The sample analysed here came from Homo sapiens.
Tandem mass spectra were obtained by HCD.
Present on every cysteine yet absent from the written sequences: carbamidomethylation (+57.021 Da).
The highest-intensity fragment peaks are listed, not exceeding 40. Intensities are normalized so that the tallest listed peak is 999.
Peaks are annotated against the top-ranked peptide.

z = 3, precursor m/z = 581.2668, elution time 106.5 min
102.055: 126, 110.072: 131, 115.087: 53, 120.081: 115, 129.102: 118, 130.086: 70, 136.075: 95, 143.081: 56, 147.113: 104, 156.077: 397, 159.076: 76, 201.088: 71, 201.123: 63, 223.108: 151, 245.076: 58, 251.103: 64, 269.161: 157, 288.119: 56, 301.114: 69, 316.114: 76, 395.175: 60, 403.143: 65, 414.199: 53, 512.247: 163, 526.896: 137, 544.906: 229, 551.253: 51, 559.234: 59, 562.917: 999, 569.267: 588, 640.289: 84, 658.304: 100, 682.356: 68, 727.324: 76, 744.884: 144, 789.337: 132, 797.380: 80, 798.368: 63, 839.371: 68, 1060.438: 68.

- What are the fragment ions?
  156.077 y(1)
269.161 y(2)
512.247 y(5)
569.267 y(6)
682.356 y(7)
797.380 y(8)
143.081 b(2)
559.234 b(6)
658.304 b(7)
1060.438 b(11)
551.253 y(6)-H2O
640.289 b(7)-H2O
727.324 b(8)-H2O
798.368 b(9)-H2O
115.087 a(2)
159.076 int(TG)
201.088 int(AE)
245.076 int(ED)
288.119 int(TGE)
301.114 int(GGAD)
316.114 int(GEE)
403.143 int(SAED)
102.055 immonium E
110.072 immonium H

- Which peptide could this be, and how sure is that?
  - AATGEEVSAEDLGGADLH (prob. 99%)

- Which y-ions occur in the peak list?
  y1, y2, y5, y6, y7 and y8.